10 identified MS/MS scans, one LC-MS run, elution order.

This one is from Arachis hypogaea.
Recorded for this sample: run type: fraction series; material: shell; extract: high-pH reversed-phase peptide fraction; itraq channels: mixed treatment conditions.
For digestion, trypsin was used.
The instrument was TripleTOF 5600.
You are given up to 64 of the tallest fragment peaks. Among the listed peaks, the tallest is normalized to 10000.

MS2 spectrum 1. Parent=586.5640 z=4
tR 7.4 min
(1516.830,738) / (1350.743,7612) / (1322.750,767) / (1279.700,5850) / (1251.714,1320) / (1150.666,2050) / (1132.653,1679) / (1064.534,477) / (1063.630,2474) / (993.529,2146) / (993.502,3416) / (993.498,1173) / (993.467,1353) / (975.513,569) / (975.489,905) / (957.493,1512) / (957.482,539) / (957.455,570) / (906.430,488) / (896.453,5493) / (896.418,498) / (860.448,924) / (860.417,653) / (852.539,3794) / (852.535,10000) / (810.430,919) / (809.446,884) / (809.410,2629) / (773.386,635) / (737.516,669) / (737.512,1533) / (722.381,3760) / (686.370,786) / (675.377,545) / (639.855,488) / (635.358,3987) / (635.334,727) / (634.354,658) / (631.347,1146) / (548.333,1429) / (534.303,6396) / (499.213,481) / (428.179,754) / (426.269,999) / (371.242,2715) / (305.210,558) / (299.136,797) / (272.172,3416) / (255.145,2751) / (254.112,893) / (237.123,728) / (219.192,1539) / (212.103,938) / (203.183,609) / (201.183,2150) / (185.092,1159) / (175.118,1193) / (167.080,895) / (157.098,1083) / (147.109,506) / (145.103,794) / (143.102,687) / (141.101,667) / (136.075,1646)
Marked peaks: y1 = 175.118 | y2 = 272.172 | y3 = 371.242 | y4 = 534.303 | y5 = 635.358 | y6 = 722.381 | y7 = 809.410 | y8 = 896.453 | y9 = 993.502 | y10 = 1064.534 | b1 = 737.512 | b2 = 852.539 | b4 = 1063.630 | b5 = 1150.666 | b6 = 1279.700 | b7 = 1350.743 | y2-NH3 = 255.145 | y9-H2O = 975.489 | b5-H2O = 1132.653 | b6-H2O++ = 631.347 | b9-H2O = 1516.830 | a6 = 1251.714 | a7 = 1322.750 | int. PS-CO = 157.098 | int. PS-H2O = 167.080 | int. PS = 185.092 | int. PN = 212.103 | int. PNS = 299.136 | int. PNSE = 428.179 | int. PNSEA = 499.213 | imm(Y) = 136.075 | tag ion = 305.210
Call: [iTRAQ8plex]-K[iTRAQ8plex]DPNSEAPSSSTYVPR
How sure: very high, 99%

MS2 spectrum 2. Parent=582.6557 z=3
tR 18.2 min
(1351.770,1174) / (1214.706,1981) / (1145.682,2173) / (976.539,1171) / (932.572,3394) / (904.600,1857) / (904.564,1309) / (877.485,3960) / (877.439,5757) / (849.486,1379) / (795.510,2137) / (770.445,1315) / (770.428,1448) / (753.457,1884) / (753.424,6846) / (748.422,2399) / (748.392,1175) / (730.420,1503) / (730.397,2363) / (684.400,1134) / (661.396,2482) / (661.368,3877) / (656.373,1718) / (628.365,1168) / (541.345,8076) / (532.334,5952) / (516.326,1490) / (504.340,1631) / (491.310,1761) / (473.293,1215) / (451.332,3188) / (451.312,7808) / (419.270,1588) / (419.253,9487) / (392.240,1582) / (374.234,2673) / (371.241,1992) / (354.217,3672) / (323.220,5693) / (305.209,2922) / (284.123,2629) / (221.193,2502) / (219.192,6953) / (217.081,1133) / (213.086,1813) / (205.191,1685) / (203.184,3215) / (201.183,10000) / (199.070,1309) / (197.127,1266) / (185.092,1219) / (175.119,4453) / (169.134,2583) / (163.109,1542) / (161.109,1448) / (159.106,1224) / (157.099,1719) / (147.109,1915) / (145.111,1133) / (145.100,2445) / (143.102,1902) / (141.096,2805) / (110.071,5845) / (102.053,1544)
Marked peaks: y1 = 451.312 | y4 = 770.445 | b1 = 419.253 | b2 = 532.334 | b4 = 748.422 | b6 = 976.539 | y4-NH3 = 753.424 | b4-H2O = 730.397 | a2 = 504.340
Call: [iTRAQ8plex]-NLESEVSTMK[iTRAQ8plex]
How sure: high, 95%

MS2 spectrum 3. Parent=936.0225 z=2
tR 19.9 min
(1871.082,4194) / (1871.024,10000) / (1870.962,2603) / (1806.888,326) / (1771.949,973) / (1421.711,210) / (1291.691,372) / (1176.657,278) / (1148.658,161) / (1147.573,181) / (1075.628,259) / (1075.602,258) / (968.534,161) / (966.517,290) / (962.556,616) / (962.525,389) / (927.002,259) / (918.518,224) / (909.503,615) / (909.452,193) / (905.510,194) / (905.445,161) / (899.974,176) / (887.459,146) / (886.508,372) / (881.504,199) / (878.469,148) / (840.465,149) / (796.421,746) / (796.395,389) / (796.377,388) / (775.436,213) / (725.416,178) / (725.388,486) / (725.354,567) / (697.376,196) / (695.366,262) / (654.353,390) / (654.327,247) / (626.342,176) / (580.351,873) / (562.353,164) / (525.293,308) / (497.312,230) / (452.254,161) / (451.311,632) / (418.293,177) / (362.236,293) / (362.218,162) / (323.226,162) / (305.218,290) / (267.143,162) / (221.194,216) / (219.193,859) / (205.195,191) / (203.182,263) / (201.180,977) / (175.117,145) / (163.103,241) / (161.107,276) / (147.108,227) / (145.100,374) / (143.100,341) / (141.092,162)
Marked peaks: y1 = 451.311 | y2 = 580.351 | y5 = 905.510 | y6 = 962.556 | y7 = 1075.628 | b1 = 362.236 | b2 = 525.293 | b3 = 654.353 | b4 = 725.388 | b5 = 796.421 | b6 = 909.503 | b7 = 966.517 | b9 = 1176.657 | b10 = 1291.691 | y2-H2O = 562.353 | a2 = 497.312 | a3 = 626.342 | a6 = 881.504 | a9 = 1148.658 | prec-H2O++ = 927.002
Call: [iTRAQ8plex]-GYEAALGPIDEK[iTRAQ8plex]
How sure: very high, 99%

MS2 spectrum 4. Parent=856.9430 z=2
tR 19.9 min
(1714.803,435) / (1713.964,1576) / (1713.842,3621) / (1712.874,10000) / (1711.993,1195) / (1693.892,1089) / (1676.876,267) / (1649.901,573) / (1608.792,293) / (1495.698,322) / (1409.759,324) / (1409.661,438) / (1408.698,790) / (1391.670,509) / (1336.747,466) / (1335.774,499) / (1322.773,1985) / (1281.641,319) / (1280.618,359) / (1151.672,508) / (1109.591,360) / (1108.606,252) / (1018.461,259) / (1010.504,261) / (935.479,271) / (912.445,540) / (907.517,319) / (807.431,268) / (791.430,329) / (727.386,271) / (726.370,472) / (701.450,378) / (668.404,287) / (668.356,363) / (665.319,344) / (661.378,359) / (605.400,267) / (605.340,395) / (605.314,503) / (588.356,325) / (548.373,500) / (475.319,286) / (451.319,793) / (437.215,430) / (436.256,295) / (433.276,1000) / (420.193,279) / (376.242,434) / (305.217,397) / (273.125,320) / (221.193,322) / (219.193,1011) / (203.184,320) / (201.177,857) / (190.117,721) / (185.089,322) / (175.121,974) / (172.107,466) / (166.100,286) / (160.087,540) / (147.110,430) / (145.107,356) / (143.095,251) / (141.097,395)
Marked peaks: y1 = 175.121 | y3 = 437.215 | y5 = 665.319 | y12 = 1280.618 | b1 = 433.276 | b3 = 605.314 | b5 = 791.430 | b7 = 935.479 | y2-NH3 = 273.125 | y3-NH3 = 420.193 | tag ion = 305.217
Call: [iTRAQ8plex]-QGDVSGSLVEFDR
How sure: high, 90%

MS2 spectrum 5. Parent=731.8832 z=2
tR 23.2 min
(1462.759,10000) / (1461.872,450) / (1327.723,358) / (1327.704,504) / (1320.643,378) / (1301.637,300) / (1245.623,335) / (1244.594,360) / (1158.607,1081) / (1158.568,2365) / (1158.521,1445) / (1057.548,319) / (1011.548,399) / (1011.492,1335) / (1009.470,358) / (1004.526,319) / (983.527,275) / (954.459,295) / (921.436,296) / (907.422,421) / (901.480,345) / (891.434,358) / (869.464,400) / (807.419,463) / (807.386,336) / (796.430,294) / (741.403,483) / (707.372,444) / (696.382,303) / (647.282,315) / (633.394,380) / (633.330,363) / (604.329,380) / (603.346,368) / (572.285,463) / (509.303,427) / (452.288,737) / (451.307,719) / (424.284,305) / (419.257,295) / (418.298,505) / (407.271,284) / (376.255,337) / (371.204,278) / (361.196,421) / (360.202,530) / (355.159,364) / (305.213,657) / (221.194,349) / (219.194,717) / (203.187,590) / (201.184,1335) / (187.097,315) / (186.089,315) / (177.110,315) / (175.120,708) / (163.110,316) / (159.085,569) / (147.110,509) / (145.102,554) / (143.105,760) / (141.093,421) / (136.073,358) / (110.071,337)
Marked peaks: y1 = 175.120 | y7 = 633.330 | y9 = 807.386 | y10 = 954.459 | y11 = 1011.492 | b1 = 452.288 | b2 = 509.303 | b6 = 901.480 | y4-NH3 = 371.204 | a1 = 424.284 | prec = 1462.759 | tag ion = 305.213
Call: [iTRAQ8plex]-FGFSSASSVGGR
How sure: high, 90%

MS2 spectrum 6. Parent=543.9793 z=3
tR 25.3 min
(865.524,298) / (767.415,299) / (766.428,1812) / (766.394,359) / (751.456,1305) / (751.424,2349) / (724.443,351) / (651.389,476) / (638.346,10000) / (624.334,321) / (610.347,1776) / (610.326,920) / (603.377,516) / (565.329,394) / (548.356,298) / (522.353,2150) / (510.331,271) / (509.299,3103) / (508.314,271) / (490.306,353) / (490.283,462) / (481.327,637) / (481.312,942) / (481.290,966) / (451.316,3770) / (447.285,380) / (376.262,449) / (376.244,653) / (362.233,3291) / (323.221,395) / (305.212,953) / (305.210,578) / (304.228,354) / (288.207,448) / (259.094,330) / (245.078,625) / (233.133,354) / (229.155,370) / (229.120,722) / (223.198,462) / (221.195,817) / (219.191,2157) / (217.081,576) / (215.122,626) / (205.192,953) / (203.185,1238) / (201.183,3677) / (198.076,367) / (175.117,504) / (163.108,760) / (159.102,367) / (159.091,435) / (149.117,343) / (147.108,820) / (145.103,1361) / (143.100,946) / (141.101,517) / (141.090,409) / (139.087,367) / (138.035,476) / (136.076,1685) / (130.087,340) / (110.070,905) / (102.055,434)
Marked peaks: y1 = 451.316 | y2 = 522.353 | y3 = 651.389 | y4 = 766.428 | b1 = 362.233 | b2 = 509.299 | b3 = 638.346 | b4 = 751.424 | a2 = 481.312 | a3 = 610.347 | int. DE-CO = 217.081 | int. DE = 245.078 | imm(E) = 102.055 | tag ion = 305.212
Call: [iTRAQ8plex]-GFEIIDEAK[iTRAQ8plex]
How sure: very high, 99%

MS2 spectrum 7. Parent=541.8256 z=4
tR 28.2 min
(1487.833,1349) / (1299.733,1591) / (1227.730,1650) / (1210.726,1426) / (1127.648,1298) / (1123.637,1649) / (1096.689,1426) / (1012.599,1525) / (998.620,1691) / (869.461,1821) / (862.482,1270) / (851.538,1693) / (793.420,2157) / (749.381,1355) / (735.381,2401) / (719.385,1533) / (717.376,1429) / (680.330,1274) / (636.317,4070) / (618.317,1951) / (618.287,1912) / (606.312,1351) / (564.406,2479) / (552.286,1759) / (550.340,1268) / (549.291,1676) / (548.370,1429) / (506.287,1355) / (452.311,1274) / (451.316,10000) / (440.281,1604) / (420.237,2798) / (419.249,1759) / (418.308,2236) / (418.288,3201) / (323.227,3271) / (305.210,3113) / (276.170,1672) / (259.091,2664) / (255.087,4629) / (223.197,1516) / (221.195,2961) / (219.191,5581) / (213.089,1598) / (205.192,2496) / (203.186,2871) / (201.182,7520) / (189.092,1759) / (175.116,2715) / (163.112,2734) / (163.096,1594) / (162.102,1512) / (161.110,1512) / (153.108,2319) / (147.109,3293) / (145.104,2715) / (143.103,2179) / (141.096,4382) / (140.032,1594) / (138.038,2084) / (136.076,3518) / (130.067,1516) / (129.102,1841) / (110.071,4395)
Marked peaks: y1 = 451.316 | y2 = 564.406 | b1 = 419.249 | b3 = 998.620 | b4 = 1127.648 | b6 = 1299.733 | b8 = 1487.833 | b5-H2O = 1210.726 | tag ion = 305.210
Call: [iTRAQ8plex]-NK[iTRAQ8plex]FETAMGILK[iTRAQ8plex]
How sure: high, 90%

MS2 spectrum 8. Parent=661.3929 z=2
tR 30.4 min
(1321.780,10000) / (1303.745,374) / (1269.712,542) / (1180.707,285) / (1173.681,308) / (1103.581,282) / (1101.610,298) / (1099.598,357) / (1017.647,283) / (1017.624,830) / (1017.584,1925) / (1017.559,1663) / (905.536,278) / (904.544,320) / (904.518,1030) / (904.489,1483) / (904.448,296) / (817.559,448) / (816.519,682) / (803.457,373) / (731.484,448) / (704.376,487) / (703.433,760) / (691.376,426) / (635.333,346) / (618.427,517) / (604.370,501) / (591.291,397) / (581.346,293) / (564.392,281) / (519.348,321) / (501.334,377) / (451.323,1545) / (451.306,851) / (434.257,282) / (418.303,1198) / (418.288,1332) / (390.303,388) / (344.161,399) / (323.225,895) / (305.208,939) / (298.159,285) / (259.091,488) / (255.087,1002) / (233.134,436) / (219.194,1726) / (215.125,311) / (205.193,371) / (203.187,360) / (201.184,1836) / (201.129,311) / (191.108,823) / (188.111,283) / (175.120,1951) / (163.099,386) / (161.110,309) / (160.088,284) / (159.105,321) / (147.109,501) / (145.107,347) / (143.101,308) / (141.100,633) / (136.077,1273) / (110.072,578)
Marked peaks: y1 = 175.120 | y5 = 591.291 | y6 = 704.376 | y7 = 803.457 | y8 = 904.489 | b1 = 418.303 | b2 = 519.348 | b4 = 731.484 | y3-NH3 = 344.161 | b2-H2O = 501.334 | a1 = 390.303 | prec = 1321.780
Call: [iTRAQ8plex]-LTVIVMADR
How sure: very high, 99%

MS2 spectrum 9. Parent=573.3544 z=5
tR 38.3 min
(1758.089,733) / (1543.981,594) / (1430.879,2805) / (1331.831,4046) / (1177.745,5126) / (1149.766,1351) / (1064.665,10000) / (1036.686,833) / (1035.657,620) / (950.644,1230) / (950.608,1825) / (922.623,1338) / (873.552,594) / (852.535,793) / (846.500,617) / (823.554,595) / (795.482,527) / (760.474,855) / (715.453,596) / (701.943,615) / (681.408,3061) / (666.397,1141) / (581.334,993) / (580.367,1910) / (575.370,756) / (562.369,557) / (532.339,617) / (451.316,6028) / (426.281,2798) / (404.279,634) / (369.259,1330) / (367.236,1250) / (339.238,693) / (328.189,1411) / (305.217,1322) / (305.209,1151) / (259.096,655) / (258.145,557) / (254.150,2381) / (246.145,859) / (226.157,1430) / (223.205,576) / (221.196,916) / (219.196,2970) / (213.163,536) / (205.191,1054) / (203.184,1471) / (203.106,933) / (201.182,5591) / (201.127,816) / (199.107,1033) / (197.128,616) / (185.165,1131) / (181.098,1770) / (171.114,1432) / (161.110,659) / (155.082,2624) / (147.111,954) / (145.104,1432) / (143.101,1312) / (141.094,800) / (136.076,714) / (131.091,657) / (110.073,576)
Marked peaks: y1 = 451.316 | y2 = 580.367 | y3 = 681.408 | b1++ = 369.259 | b2++ = 426.281 | b3 = 950.608 | b4 = 1064.665 | b5 = 1177.745 | b7 = 1331.831 | b8 = 1430.879 | b9 = 1543.981 | b11 = 1758.089 | a2 = 823.554 | a3 = 922.623 | int. PG = 155.082 | int. PT-CO = 171.114 | int. PT-H2O = 181.098 | int. PT = 199.107 | int. PGV = 254.150 | int. IVD = 328.189 | int. LPGV = 367.236
Call: [iTRAQ8plex]-K[iTRAQ8plex]NVNLPGVIVDLPTLTEK[iTRAQ8plex]
How sure: very high, 99%

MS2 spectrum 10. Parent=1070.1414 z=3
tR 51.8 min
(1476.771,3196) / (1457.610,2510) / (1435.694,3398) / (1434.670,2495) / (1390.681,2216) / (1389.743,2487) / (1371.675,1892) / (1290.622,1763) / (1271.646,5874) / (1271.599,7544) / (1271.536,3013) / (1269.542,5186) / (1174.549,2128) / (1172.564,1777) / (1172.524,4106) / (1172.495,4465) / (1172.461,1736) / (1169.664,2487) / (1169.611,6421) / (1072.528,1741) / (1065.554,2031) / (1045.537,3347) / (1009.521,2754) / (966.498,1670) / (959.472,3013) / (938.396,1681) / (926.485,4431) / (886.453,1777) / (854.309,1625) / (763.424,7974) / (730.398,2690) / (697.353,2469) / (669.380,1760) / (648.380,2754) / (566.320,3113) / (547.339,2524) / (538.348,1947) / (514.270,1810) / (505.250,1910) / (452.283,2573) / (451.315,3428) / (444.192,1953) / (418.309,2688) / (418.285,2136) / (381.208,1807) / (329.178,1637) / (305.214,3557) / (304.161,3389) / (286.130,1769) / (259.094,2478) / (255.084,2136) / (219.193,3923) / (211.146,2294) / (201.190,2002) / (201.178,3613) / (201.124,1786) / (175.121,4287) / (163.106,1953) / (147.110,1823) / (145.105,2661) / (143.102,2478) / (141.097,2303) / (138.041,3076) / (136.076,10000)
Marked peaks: y1 = 451.315 | y2 = 538.348 | y7 = 1045.537 | y10 = 1290.622 | b1 = 452.283 | b3 = 566.320 | b4 = 697.353 | b9 = 1172.495 | b10 = 1269.542 | b12 = 1457.610 | y7-H2O++ = 514.270
Call: [iTRAQ8plex]-FGGMGMGDDPMGAMGAMGGMGGMDFSK[iTRAQ8plex]
How sure: high, 90%